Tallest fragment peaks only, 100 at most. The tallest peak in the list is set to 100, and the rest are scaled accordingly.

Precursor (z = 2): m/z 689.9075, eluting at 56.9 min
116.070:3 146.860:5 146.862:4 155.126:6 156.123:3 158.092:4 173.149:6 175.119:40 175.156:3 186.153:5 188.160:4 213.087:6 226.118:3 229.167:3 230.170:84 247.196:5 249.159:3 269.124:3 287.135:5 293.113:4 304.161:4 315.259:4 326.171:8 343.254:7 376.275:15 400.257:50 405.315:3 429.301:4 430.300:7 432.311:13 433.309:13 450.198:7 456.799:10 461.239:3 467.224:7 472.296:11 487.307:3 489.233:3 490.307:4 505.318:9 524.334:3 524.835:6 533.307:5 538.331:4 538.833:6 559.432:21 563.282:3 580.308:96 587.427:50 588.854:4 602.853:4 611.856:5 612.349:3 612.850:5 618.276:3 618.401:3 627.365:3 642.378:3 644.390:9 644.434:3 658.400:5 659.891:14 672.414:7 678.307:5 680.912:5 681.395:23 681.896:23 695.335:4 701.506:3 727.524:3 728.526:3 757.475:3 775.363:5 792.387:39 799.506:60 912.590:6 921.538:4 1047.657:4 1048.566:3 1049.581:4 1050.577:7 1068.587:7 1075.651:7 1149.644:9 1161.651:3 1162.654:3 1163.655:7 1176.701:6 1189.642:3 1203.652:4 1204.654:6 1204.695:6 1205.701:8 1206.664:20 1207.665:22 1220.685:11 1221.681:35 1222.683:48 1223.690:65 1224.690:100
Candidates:
1) (tmt)-K(tmt)PDIYER	99%
Modifications: a TMT 6/10/11-plex tag on the N-terminus and a TMT 6/10/11-plex tag on K1
Elemental formula: C57[13C]8H105N13[15N]2O17
Calculated monoisotopic mass: 1377.8022 Da
Precursor neutral mass: 1377.800 Da
Order not fixed by the main ion series: none
Matched peaks: 175.119 y1, 304.161 y2, 467.224 y3, 580.308 y4, 695.335 y5, 792.387 y6, 587.427 b1, 799.506 b3, 912.590 b4, 456.799 b4^2, 1075.651 b5, 538.331 b5^2, 1204.695 b6, 602.853 b6^2, 158.092 y1-NH3, 287.135 y2-NH3, 450.198 y3-NH3, 563.282 y4-NH3, 678.307 y5-NH3, 775.363 y6-NH3, 559.432 a1, 1047.657 a5, 1176.701 a6, 681.395 precursor-NH3^2, 326.171 internal PDI, 489.233 internal PDIY, 618.276 internal PDIYE, 230.170 intact tag, 681.896 precursor-NH3^2+i, 1205.701 b6+i

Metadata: The study's record names Homo sapiens and Bos taurus. Experimental condition: strain: MM.1S; material: cells. The proteins had been digested by trypsin. Acquired on Orbitrap Fusion Lumos with HCD.